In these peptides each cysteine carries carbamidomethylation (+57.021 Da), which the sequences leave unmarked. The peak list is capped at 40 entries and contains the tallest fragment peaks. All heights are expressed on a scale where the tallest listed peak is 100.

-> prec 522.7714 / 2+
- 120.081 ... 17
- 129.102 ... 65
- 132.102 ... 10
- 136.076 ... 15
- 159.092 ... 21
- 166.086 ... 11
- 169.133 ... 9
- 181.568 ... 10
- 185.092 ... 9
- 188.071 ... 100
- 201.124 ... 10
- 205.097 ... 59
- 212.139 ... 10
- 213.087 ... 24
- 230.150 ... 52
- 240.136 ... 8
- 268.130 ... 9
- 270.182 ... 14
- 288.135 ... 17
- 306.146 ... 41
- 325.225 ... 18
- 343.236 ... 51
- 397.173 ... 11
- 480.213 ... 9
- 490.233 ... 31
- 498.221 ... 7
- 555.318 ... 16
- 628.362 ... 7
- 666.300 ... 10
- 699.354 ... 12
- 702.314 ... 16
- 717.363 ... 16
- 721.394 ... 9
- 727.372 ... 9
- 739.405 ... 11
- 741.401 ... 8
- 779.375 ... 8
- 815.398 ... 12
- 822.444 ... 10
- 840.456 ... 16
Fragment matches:
- 205.097: y1
- 230.150: b2
- 343.236: b3
- 306.146: y2
- 490.233: y4
- 213.087: int PD
- 159.092: imm. W
- 325.225: b3-H2O
- 288.135: y2-H2O
- 702.314: y6
- 555.318: b5
- 840.456: b8
- 815.398: y7
- 397.173: int PDPS
- 739.405: b7
- 212.139: b2-H2O
- 822.444: b8-H2O
- 185.092: int PS
- 721.394: b7-H2O
- 498.221: int PDPST
Likeliest peptide: TKIPDPSTW
Conf.: secure
Modified residues: none
Formula: C48H73N11O15
Calculated monoisotopic mass: 1043.5288 Da
Precursor error: -0.5 ppm
Protein: Phosphoserine aminotransferase (PSAT1, Q9Y617)
Residues: 132-140
Organism: Homo sapiens
Precursor neutral mass: 1043.528 Da

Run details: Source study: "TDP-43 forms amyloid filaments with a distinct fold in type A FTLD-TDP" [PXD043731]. Origin (species): Homo sapiens. The digestion used chymotrypsin. Mass spectrometer: Orbitrap Eclipse. Fragmentation method: HCD.